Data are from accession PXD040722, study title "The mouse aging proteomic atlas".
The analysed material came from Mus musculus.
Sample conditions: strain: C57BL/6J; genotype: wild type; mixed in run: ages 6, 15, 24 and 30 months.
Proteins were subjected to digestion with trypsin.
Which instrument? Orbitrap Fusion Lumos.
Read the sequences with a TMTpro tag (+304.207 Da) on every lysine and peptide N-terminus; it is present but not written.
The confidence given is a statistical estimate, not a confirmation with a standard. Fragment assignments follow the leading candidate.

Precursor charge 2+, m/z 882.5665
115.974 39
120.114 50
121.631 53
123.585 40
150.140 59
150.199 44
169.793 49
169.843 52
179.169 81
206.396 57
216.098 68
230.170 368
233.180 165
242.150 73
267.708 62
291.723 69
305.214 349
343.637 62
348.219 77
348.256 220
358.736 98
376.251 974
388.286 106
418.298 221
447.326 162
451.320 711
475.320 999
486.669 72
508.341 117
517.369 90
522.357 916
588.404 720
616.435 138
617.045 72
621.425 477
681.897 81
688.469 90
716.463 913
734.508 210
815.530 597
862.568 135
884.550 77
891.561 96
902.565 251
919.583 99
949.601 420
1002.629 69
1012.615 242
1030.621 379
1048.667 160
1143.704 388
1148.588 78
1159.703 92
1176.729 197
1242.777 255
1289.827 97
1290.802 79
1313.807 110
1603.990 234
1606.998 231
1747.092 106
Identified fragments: y1 +K (451.320), y2 +A (522.357), y3 +V (621.425), y4 +I (734.508), y5 +Q (862.568), y6 +S (949.601), y7 +V (1048.667), y8 +Q (1176.729), b1 +A (376.251), b2 +V (475.320), b3 +I (588.404), b4 +Q (716.463), b5 +V (815.530), b6 +S (902.565), b7 +Q (1030.621), b8 +I (1143.704), b9 +V (1242.777), b10 +A (1313.807), y8-NH3 (1159.703), b6-H2O (884.550), b7-H2O (1012.615), a1 (348.256), a2 (447.326), a4 (688.469), a7 (1002.629), internal SQ (216.098), internal IQ (242.150), whole tag (305.214)
Candidate sequences:
- AVIQVSQIVAK 0.99
PTMs: only the fixed ones
Elemental formula: C68[13C]14H144N16[15N]4O21
Error: +1.0 ppm
Share of listed intensity explained: 75%
Backbone bonds with an ion: 10 of 10
Protein's organism: Mus musculus